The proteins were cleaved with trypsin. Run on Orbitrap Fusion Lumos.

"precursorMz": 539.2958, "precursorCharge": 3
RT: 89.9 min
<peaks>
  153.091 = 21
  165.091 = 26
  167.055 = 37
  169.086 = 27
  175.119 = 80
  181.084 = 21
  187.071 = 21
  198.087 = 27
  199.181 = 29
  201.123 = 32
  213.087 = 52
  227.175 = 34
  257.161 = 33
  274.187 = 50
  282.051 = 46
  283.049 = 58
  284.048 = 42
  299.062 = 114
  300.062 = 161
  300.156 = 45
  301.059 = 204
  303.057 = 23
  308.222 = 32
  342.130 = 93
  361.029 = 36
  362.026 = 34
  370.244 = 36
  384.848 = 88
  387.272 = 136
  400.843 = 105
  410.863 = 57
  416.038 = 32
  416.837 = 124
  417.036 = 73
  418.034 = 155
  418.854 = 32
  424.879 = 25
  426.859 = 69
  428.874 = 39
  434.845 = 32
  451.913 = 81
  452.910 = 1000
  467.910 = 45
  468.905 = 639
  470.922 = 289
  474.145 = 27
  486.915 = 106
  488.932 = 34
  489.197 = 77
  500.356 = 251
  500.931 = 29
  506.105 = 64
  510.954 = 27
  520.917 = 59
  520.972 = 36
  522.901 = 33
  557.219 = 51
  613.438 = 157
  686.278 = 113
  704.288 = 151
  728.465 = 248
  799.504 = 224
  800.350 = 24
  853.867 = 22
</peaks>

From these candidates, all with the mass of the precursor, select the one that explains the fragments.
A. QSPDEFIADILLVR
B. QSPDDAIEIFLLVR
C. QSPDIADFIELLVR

A: QSPDEFIADILLVR.

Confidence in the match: high, 99%
Fragment matches: 175.119 y1 +R, 274.187 y2 +V, 387.272 y3 +L, 500.356 y4 +L, 613.438 y5 +I, 728.465 y6 +D, 799.504 y7 +A, 557.219 b5, 704.288 b6 +F, 257.161 y2-NH3, 370.244 y3-NH3, 198.087 b2-H2O, 686.278 b6-H2O, 800.350 b7-NH3, 300.156 int IAD, 342.130 int PDE, 489.197 int PDEF